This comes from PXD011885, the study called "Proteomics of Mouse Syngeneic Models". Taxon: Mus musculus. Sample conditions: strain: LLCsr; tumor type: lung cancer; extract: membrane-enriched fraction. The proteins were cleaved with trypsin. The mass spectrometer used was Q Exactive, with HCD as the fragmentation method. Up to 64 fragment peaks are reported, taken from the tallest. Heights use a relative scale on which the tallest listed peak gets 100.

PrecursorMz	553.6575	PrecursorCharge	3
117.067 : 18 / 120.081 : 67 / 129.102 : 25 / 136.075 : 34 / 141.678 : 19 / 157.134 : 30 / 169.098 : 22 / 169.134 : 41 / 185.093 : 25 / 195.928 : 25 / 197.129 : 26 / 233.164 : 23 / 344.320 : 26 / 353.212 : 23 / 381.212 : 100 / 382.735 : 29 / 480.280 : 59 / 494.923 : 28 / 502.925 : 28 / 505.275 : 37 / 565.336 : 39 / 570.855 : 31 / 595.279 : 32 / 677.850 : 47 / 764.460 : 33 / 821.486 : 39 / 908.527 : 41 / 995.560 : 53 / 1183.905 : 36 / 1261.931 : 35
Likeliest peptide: IAPSPVVSSGPFLFIK, 90%
Mods: none
Bonds covered: 5 of 15
Source protein: Neuropilin-1 (Nrp1, P97333)
Position in protein: 107-122
Stretches of unproven order: I1-V6, P11-K16
Annotated peaks:
immonium F	120.08
y1-18	129.10
a2	157.13
PSPV internal	381.21
y6^2	382.74
PSPVV internal	480.28
b6	565.34
y6	764.46
y7	821.49
y8	908.53
y9	995.56